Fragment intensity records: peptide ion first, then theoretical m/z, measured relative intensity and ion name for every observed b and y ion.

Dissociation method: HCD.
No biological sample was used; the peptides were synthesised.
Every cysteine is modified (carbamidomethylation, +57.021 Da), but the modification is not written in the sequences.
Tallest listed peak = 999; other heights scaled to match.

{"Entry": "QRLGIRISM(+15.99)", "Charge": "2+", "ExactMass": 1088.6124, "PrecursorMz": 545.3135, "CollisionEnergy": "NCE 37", "masses": [166.05,253.09,285.17,362.73,419.27,455.27,462.79,522.27,568.36,635.35,692.38,805.46,924.57], "heights": [999,262,205,564,122,215,852,186,515,110,162,171,68], "ion": ["y1","y2","b2","b6++","b7++","b4","b8++","y4","b5","y5","y6","y7","b8"]}

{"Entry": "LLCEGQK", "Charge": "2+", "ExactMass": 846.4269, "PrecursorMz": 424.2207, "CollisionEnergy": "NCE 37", "masses": [147.11,227.18,275.17,332.19,461.24,621.27,734.35], "heights": [824,171,154,804,381,999,476], "ion": ["y1","b2","y2","y3","y4","y5","y6"]}

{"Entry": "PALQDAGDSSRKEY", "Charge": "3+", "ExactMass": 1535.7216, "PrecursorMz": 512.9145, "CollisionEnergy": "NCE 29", "masses": [169.10,182.08,282.18,311.12,341.68,385.20,410.24,439.22,442.71,471.22,506.74,525.27,549.76,564.25,595.32,596.30,613.81,628.28,678.33,682.35,684.82,720.34,768.35,769.38,884.41,941.43,1012.47,1127.50], "heights": [519,124,145,17,15,343,79,25,53,106,382,258,14,243,22,23,75,423,113,61,999,944,75,167,60,173,86,139], "ion": ["b2","y1","b3","y2","y5++","y6++","b4","y3","y7++","y8++","y9++","b5","b11++","y10++","y4","b6","b12++","y11++","b13++","y5","y12++","y13++","b8","y6","y7","y8","y9","y10"]}